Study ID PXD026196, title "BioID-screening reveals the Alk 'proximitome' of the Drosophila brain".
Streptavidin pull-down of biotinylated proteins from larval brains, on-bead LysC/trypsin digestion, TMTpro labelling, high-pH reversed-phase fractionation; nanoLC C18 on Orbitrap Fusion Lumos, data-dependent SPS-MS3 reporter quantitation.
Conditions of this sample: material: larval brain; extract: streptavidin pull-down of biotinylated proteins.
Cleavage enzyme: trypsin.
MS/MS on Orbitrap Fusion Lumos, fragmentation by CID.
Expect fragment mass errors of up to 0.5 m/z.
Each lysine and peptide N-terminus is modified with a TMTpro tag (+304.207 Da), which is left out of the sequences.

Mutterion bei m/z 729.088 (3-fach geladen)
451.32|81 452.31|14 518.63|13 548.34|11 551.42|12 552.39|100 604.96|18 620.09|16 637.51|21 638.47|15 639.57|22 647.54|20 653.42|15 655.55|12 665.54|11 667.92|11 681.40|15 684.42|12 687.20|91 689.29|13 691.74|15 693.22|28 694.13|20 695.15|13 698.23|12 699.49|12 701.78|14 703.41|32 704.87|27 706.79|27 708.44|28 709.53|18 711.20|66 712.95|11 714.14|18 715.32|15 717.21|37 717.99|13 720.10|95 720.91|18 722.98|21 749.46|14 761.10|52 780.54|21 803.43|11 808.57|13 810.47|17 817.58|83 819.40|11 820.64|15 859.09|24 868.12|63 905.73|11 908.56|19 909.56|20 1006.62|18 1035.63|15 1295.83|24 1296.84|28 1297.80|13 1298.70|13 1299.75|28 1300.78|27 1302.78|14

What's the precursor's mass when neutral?
The value is 2184.242 Da, the product of (m/z − 1.00728) and 3.

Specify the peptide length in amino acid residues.
The peptide is 15 residues long.

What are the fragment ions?
- y1, 451.32
- y1+i, 452.31
- b7²⁺ or y7²⁺, 518.63
- a3, 548.34
- y2, 552.39
- b9²⁺, 639.57
- y3, 665.54
- b10²⁺, 667.92
- b11²⁺, 703.41
- b12²⁺, 761.10
- y4, 780.54
- b13²⁺, 817.58
- b14²⁺, 868.12
- y6, 908.56
- b7, 1035.63

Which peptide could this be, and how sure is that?
#1 SALFAQINQGADITK (secure, 99%)

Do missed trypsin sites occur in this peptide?
No site was missed.